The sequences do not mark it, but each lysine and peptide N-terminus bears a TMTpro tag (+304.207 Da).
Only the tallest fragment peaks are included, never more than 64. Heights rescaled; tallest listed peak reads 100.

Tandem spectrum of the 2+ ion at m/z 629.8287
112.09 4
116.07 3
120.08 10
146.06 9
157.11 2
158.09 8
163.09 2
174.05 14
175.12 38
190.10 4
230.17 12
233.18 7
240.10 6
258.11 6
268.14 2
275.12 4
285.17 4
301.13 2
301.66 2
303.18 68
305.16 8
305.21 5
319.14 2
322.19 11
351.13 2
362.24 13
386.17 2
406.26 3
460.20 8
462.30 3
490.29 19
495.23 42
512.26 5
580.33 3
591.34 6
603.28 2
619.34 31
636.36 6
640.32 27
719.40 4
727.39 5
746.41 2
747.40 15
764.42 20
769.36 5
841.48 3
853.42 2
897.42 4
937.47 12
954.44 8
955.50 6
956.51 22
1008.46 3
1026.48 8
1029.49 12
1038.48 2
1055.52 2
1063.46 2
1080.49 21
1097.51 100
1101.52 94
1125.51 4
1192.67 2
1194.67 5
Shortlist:
1. GQEQW[+3.9949]FR [probable, 90%]
Formula: C50[13C]7H84N14[15N]2O16
Theoretical neutral mass: 1257.6427 Da
Matched intensity: 35%
Bond coverage: 6 of 6
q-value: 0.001
Annotated peaks: y3-NH3+ (495.23), y1+ (175.12), b3+ (619.34), y4+ (640.32), b2+ (490.29), b4+ (747.40), b1+ (362.24), b5+ (937.47), y2+ (322.19), Imm-F (120.08), y2-NH3+ (305.16), y1-NH3+ (158.09), a3+ (591.34), y3+ (512.26), intact tag (305.21), y5+ (769.36), a4+ (719.40), y6+ (897.42), Imm-R-NH3 (112.09), a2+ (462.30), internal QEQ (386.17), y1-H2O+ (157.11)

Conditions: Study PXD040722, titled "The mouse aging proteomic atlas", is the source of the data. The specimen is from Mus musculus. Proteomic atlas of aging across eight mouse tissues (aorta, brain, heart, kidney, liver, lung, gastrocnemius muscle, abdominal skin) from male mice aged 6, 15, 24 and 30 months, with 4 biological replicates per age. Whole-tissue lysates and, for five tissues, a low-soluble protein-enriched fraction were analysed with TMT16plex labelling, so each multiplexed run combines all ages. Recorded for this sample: strain: C57BL/6J; genotype: wild type; mixed in run: ages 6, 15, 24 and 30 months. Protein digestion was performed with trypsin. Instrument: Orbitrap Fusion Lumos.